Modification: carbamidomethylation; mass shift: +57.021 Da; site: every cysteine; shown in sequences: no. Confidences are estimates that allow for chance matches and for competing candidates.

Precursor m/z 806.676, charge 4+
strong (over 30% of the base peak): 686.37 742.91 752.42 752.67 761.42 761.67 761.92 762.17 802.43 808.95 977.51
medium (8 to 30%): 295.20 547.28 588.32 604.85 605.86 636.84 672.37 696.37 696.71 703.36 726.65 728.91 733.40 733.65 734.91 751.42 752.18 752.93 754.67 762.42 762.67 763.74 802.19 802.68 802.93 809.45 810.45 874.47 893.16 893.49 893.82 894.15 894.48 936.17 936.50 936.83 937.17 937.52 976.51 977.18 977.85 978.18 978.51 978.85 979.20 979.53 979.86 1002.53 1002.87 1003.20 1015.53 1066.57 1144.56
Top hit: SMAKEGVVAAAEKTKQGVTEAAEKTKEGVLY
ID confidence: high, 99%
Modified residues: none; Calculated monoisotopic mass: 3222.6806 Da; Explained intensity: 22%; Backbone bonds with an ion: 12 of 30; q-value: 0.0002; Taxon: Homo sapiens; Neutral mass: 3222.675 Da; Order not fixed by the main ion series: S1-E5, G6-V7, T14-K15, Q16-E20, T25-V29, L30-Y31
Marked peaks: 802.43 b_8, 977.51 b_29(3+), 686.37 b_7-NH3, 937.52 y_8, 893.49 b_18(2+) or y_26(3+), 809.45 y_7, 547.28 b_5, 1015.53 b_11, 604.85 y_11(2+), 751.42 b_15(2+), 295.20 y_2, 1066.57 y_9, 976.51 y_18(2+), 703.36 b_7, 636.84 b_13(2+), 1144.56 b_12

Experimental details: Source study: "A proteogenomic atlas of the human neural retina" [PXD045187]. This one is from Homo sapiens. Protein digestion was performed with chymotrypsin. The instrument used was timsTOF Pro 2. Fragment m/z values are accurate only to about 0.5.